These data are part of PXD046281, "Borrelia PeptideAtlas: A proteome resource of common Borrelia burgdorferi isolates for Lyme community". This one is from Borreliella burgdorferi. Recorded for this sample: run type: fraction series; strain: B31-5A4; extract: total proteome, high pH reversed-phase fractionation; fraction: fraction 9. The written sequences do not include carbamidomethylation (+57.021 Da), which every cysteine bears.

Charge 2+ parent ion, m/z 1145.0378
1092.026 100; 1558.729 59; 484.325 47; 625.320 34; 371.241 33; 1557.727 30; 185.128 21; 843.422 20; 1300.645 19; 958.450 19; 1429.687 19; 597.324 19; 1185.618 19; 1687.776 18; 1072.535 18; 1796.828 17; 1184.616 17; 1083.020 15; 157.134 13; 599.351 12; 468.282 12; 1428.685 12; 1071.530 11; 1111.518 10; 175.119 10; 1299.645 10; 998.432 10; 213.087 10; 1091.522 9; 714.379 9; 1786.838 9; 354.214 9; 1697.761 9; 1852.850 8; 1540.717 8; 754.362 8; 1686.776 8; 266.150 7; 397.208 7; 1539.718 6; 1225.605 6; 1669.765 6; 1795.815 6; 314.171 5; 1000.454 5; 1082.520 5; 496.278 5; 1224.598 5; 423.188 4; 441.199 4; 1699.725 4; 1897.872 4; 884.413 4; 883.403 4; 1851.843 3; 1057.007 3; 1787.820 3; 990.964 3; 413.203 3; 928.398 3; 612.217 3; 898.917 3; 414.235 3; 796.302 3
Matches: no reliable match